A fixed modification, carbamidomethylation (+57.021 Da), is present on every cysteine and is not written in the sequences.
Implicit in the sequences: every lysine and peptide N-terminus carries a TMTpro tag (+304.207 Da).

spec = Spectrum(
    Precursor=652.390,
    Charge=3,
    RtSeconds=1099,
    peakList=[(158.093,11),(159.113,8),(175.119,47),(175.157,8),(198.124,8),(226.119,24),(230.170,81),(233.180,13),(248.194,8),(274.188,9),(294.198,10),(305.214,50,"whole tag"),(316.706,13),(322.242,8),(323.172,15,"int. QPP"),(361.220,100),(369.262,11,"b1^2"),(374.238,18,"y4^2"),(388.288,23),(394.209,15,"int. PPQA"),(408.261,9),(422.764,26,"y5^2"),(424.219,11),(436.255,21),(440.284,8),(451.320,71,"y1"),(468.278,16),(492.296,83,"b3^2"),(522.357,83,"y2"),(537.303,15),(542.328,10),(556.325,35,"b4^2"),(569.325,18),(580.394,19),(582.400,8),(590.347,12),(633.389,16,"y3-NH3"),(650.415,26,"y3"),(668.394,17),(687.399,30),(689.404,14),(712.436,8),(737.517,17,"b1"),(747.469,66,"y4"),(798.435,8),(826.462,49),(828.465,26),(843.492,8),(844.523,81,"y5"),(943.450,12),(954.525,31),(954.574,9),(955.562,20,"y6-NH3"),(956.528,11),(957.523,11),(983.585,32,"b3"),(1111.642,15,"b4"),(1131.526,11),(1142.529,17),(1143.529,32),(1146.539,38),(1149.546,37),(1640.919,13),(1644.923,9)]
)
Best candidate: KMDQPPQAK (firm)
Modifications: only the fixed ones
Molecular formula: C68[13C]21H150N16[15N]6O23S
Theoretical neutral mass: 1954.1492 Da
Backbone bonds with an ion: 7 of 8
Protein: Heat shock 70 kDa protein 4 (Hspa4, O88600)
Observed mass: 1954.148 Da
Residues whose order the peaks leave open: M2-D3

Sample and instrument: Species of origin: Rattus norvegicus. Recorded for this sample: material: whole brain. Digested with trypsin. For these measurements the instrument was Orbitrap Fusion and fragmentation was done by HCD.